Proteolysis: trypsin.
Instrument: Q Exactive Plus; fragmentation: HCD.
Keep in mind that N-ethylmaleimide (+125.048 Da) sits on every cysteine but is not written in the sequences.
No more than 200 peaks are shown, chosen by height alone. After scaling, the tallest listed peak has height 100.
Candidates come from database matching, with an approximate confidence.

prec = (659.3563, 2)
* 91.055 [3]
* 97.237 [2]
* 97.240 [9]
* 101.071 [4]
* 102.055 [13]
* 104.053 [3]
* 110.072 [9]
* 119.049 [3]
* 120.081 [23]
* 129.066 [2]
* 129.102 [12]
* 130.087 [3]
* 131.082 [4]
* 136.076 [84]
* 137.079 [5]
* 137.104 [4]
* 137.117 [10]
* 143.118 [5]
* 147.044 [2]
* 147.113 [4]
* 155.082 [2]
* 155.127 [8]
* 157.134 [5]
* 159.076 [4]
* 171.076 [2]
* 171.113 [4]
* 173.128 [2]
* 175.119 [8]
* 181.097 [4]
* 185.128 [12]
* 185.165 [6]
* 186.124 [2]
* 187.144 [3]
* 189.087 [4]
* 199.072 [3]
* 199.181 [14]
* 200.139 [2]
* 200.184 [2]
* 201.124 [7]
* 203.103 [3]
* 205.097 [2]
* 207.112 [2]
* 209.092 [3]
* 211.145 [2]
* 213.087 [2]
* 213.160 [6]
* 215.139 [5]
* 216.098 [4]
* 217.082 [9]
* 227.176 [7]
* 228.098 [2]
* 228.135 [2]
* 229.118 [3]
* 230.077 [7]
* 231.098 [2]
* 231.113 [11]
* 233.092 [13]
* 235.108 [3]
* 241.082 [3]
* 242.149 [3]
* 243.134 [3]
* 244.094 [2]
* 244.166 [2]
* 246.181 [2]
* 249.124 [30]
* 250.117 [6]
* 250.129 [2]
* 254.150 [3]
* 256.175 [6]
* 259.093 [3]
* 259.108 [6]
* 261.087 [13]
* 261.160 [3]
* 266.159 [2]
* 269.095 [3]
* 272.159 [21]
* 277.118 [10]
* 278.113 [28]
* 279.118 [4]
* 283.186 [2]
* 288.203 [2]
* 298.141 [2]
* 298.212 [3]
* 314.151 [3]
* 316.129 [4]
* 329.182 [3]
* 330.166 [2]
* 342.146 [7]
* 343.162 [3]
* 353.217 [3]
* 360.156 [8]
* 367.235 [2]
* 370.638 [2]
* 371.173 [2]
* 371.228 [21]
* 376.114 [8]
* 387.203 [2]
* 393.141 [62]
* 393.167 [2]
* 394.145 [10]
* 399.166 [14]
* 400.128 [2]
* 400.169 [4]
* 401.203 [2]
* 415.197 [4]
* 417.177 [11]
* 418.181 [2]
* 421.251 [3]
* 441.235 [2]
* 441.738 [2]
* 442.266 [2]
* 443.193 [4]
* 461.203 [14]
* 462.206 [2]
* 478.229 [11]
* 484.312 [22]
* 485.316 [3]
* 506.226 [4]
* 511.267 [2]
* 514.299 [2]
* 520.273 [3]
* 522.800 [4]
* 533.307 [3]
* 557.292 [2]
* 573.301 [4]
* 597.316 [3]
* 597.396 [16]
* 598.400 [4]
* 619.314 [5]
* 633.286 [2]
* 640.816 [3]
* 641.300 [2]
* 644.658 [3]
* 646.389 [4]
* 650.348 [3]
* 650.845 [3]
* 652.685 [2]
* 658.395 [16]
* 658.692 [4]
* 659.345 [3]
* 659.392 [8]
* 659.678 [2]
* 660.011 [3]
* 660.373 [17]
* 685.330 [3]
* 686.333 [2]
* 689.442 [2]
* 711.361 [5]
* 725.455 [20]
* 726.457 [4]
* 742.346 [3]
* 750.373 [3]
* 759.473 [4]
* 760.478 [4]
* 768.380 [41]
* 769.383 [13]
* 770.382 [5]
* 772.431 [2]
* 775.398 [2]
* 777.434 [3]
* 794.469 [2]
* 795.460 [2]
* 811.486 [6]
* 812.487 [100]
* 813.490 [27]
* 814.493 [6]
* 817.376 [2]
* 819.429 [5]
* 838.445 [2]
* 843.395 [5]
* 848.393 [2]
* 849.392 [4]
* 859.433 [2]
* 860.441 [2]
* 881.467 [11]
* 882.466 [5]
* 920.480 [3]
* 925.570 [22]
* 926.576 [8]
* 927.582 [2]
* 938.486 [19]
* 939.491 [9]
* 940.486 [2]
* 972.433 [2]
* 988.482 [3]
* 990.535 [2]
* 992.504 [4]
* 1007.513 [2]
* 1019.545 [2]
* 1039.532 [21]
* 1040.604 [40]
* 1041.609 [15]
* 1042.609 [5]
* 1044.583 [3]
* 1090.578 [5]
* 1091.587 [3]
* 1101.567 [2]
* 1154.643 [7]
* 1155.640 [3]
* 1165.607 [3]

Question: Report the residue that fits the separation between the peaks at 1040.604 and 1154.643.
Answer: Gap: 114.039 | Match: asparagine (N) | Residue mass: 114.043

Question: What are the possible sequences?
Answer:
- YNDISQLLVSR(+10) (confident)

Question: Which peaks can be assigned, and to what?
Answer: 185.128 = y1, 272.159 = y2, 371.228 = y3, 484.312 = y4, 597.396 = y5, 725.455 = y6, 812.487 = y7, 925.570 = y8, 1040.604 = y9, 1154.643 = y10, 278.113 = b2, 393.141 = b3, 506.226 = b4, 254.150 = y2-H2O, 353.217 = y3-H2O, 794.469 = y7-H2O, 795.460 = y7-NH3, 261.087 = b2-NH3, 376.114 = b3-NH3, 817.376 = b7-NH3, 250.117 = a2, 478.229 = a4, 650.348 = parent-H2O 2+, 650.845 = parent-NH3 2+, 173.128 = internal-IS-CO, 185.165 = internal-LV-CO, 199.181 = internal-LL-CO, 201.124 = internal-IS, 213.160 = internal-LV, 216.098 = internal-SQ, 227.176 = internal-LL, 229.118 = internal-DI, 230.077 = internal-ND, 242.149 = internal-QL, 329.182 = internal-ISQ, 343.162 = internal-NDI, 442.266 = internal-ISQL, 101.071 = immonium Q, 136.076 = immonium Y, 137.079 = immonium Y 13C, 200.184 = internal-LL-CO 13C, 279.118 = b2 13C, 394.145 = b3 13C, 485.316 = y4 13C, 598.400 = y5 13C, 726.457 = y6 13C, 813.490 = y7 13C, 814.493 = y7 13C2, 926.576 = y8 13C, 927.582 = y8 13C2, 1041.609 = y9 13C, 1042.609 = y9 13C2, 1155.640 = y10 13C

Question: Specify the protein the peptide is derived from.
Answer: Peptide-N(4)-(N-acetyl-beta-glucosaminyl)asparagine amidase (Pngl, Q7KRR5), residues 282 to 292.

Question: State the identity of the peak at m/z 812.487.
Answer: The ion y7 accounts for m/z 812.487: the last 7 residues (SQLLVSR), charge 1+.

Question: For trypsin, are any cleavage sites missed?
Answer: Zero.